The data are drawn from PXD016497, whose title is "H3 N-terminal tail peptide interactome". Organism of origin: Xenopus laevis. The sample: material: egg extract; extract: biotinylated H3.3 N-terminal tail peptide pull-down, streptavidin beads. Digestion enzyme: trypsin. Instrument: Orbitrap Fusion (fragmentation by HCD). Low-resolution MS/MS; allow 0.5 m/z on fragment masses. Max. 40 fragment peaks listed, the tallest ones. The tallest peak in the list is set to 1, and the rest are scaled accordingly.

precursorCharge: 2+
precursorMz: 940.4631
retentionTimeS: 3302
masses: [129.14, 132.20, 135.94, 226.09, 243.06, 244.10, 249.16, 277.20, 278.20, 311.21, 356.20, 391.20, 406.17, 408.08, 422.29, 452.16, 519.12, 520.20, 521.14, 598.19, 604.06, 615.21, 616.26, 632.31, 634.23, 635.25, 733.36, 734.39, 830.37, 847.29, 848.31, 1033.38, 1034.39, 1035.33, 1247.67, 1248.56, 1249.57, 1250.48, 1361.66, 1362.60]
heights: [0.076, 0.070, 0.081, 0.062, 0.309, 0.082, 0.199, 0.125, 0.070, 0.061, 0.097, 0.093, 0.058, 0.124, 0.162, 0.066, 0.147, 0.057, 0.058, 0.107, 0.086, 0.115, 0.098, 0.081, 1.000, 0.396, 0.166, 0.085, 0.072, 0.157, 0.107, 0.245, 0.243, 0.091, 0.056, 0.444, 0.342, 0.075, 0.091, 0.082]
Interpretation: LYNQISQWNVPDSSTK 99%
Formula: C83H126N22O28 | Theoretical neutral mass: 1878.9112 Da | Precursor error: +0.2 ppm | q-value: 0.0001
Identified fragments: 634.23 (y6), 1248.56 (y11), 635.25 (y6+i), 1249.57 (y11+i), 1033.38 (y9 or b8), 249.16 (a2), 733.36 (y7), 422.29 (y4), 847.29 (b7 or y8), 519.12 (b4), 277.20 (b2), 615.21 (b5-NH3), 391.20 (b3), 1361.66 (y12), 734.39 (y7+i), 1362.60 (y12+i), 632.31 (b5), 135.94 (immonium Y), 129.14 (y1-H2O)